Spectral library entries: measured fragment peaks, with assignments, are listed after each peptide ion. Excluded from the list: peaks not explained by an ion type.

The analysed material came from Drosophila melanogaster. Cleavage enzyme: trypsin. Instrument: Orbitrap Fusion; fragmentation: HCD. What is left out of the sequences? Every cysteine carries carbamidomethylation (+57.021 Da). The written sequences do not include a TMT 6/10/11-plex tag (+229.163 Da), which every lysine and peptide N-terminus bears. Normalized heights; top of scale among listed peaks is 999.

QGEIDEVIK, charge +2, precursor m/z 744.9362
230.170 999 cleaved tag
330.233 150 a1
358.228 240 b1
376.275 531 y1
415.250 60 b2
489.359 260 y2
516.296 102 a3
544.292 306 b3
588.428 132 y3
657.376 101 b4
699.462 58 y4-18
717.470 214 y4
772.403 436 b5
832.497 118 y5
873.449 119 a6
901.445 423 b6
945.582 70 y6
972.520 93 a7
1000.514 359 b7
1113.595 179 b8
1131.647 138 y8
Conf.: secure, 99%

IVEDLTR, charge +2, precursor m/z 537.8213
112.087 111 R-17 immonium
158.092 188 y1-17
175.119 684 y1
201.123 45 internal VE-28
215.139 59 internal LT
229.118 59 internal VE
230.170 452 cleaved tag
259.140 148 y2-17
276.166 73 y2
315.259 189 a1
343.254 239 b1
344.145 98 internal VED
372.224 61 y3-17
389.250 603 y3
442.323 118 b2
457.228 40 internal VEDL
487.251 51 y4-17
504.277 143 y4
571.366 160 b3
686.391 999 b4
732.388 148 y6
799.476 133 b5
Conf.: secure, 98%

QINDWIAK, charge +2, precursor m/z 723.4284
159.092 127 W immonium
230.170 999 cleaved tag
330.233 330 a1
343.161 85 internal IND
358.228 542 b1
376.275 422 y1
416.156 55 internal NDW
443.319 100 a2
447.313 432 y2
471.313 168 b2
560.396 255 y3
585.356 119 b3
700.383 841 b4
714.917 101 parent-17^2+
746.475 291 y4
858.467 167 a5
861.502 86 y5
886.460 429 b5
971.550 77 a6
975.544 213 y6
999.547 223 b6
1070.586 130 b7
1088.627 148 y7
Conf.: secure, 99%

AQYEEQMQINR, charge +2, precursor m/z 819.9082
136.076 343 Y immonium
175.119 359 y1
230.170 999 cleaved tag
273.212 207 a1
289.162 117 y2
301.207 252 b1
429.267 141 b2
789.398 163 y6
850.415 367 b5
978.472 250 b6
1210.552 204 y9
1338.616 141 y10
Conf.: secure, 99%